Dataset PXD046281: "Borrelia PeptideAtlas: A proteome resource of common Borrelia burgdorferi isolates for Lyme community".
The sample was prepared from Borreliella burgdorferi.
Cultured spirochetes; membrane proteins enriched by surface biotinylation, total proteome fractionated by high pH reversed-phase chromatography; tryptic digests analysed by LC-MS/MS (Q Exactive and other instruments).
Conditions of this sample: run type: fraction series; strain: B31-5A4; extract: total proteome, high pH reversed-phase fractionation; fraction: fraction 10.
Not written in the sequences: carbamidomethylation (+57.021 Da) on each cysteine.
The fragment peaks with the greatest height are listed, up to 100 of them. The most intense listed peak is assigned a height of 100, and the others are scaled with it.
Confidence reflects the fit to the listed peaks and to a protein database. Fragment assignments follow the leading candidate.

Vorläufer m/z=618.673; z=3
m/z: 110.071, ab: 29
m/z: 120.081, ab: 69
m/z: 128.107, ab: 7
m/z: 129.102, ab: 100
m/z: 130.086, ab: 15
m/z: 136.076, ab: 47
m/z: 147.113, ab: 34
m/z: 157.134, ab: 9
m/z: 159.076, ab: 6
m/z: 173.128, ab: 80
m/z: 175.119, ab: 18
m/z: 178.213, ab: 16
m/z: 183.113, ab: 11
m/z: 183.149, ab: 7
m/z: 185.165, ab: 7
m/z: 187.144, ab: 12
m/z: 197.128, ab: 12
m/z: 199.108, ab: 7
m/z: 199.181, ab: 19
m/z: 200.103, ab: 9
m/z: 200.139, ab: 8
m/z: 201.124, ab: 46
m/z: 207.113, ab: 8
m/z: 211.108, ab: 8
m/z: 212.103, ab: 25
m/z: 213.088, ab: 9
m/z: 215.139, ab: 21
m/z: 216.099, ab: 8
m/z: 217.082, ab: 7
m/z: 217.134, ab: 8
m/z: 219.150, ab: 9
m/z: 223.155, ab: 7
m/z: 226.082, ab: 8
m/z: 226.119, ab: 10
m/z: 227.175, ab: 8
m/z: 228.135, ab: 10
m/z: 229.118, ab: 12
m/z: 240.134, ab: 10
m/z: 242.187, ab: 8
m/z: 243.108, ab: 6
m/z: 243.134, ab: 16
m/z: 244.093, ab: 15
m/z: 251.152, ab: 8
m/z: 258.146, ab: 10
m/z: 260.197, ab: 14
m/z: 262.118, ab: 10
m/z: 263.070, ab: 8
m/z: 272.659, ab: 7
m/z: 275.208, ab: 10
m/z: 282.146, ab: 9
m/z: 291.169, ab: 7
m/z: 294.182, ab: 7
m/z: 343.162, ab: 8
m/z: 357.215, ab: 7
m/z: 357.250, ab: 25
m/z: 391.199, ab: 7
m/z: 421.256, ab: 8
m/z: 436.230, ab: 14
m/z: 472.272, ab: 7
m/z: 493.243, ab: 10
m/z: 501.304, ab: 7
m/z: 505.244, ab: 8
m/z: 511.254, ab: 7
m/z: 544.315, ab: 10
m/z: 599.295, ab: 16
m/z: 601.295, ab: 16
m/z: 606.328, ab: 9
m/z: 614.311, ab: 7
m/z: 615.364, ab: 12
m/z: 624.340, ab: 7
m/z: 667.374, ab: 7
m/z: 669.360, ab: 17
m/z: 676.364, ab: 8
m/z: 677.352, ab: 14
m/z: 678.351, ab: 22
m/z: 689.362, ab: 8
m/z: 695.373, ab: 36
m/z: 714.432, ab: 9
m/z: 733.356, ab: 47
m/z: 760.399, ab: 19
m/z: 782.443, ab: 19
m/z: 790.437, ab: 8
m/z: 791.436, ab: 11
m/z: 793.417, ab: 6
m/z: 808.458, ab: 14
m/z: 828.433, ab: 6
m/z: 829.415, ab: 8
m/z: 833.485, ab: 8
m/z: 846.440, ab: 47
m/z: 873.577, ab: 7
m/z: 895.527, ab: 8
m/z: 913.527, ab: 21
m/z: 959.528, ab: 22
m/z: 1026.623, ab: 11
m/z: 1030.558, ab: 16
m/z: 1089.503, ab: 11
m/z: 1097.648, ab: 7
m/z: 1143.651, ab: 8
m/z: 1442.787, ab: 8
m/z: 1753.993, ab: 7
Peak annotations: 147.113 y_1; 260.197 y_2; 357.250 y_3; 472.272 y_4; 733.356 y_6; 846.440 y_7; 959.528 y_8; 1030.558 y_9; 1143.651 y_10; 1442.787 y_13; 201.124 b_2; 129.102 y_1-H2O; 130.086 y_1-NH3; 242.187 y_2-H2O; 669.360 y_6-CH4SO; 782.443 y_7-CH4SO; 828.433 y_7-H2O; 829.415 y_7-NH3; 895.527 y_8-CH4SO; 183.113 b_2-H2O; 173.128 a_2; 511.254 int(PNPTT); 624.340 int(PNPTTL)
Top candidate: SIPNPTTLAIINM(+15.99)DPLK (very strong, 99%)
Share of listed intensity explained: 37%; Observed mass: 1852.997 Da